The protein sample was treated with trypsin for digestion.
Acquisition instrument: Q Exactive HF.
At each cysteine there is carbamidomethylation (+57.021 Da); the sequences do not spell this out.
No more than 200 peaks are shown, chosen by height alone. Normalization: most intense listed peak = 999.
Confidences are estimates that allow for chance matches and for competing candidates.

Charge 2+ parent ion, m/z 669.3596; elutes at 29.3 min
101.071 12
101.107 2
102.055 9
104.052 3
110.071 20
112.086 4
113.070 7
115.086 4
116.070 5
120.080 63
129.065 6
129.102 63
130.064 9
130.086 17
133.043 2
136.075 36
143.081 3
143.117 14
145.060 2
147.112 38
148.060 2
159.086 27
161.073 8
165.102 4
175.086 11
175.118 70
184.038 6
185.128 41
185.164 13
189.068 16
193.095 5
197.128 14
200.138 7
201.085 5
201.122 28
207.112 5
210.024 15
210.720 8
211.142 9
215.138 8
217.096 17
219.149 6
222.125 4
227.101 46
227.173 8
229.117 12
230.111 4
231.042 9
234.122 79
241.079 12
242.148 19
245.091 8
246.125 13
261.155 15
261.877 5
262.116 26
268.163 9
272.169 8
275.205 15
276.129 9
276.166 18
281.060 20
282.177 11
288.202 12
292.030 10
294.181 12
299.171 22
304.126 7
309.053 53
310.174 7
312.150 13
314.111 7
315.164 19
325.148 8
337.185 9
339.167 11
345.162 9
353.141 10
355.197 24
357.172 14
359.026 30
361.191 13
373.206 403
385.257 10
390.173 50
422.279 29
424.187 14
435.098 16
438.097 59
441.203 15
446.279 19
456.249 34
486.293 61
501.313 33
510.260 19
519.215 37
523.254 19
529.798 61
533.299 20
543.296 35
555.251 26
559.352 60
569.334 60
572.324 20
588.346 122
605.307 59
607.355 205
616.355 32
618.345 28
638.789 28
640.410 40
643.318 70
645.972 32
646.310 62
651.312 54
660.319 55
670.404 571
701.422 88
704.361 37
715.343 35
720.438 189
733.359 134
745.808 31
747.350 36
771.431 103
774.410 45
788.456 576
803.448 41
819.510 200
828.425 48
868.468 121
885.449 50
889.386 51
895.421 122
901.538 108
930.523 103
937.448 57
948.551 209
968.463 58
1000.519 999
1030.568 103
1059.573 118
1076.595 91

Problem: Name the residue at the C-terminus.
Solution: Lysine, symbol K.

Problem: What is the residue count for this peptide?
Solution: Residues: 11.

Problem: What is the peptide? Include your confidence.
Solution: NFQEVLGQFKK
Reliability: 99%
Also possible: none found

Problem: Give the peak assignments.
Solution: Imm-Q = 101.071; Imm-K = 101.107; Imm-E = 102.055; Imm-F = 120.080; y1-H2O = 129.102; y1-NH3 = 130.086; y1 = 147.112; a2 = 234.122; b2-NH3 = 245.091; b2 = 262.116; y2 = 275.205; int(LGQ) = 299.171; int(QEV-H2O) = 339.167; int(QEV) = 357.172; b3 = 390.173; y3 = 422.279; b4 = 519.215; y9-H2O^2 = 529.798; y4-NH3 = 533.299; y5 = 607.355; y6 = 720.438; y7 = 819.510; y8-H2O = 930.523; y8 = 948.551; y9-NH3 = 1059.573; y9 = 1076.595